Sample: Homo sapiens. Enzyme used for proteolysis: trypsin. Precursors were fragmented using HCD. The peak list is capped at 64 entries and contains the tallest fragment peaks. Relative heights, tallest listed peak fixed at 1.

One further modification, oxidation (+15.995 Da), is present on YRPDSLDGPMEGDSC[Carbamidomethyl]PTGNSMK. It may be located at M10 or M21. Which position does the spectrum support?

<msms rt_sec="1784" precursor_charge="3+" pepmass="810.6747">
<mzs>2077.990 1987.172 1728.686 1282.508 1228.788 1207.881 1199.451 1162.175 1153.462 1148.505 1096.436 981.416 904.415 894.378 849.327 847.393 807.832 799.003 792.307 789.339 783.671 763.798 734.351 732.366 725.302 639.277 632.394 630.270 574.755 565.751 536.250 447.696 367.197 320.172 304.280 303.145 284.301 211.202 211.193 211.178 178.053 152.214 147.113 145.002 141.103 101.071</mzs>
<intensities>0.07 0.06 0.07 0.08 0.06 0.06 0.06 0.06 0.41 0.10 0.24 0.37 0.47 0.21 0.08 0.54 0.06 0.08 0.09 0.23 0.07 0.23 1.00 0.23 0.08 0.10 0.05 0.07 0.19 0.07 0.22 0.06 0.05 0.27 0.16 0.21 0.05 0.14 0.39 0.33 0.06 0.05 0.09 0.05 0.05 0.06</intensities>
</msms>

Ion(s) y_7 at 734.351, y_9 at 981.416 and y_11 at 1153.462: match for M10, no match for M21. The modified site is M10, giving YRPDSLDGPM[Oxidation]EGDSC[Carbamidomethyl]PTGNSMK.

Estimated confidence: firm, 99%
Interpreted peaks:
m/z 734.35: y_7
m/z 847.39: b_7
m/z 904.42: b_8
m/z 1153.46: y_11
m/z 981.42: y_9
m/z 320.17: b_2
m/z 1096.44: y_10
m/z 789.34: p-CH4SO^3
m/z 732.37: b_6
m/z 763.80: y_14^2
m/z 536.25: y_5
m/z 303.15: b_2-NH3
m/z 894.38: y_8
m/z 574.76: b_10^2
m/z 639.28: b_11^2
m/z 1148.51: b_10
m/z 147.11: y_1
m/z 792.31: y_15^2
m/z 725.30: b_13^2
m/z 1282.51: y_12
m/z 565.75: b_10-H2O^2
m/z 630.27: b_11-H2O^2
m/z 447.70: y_8^2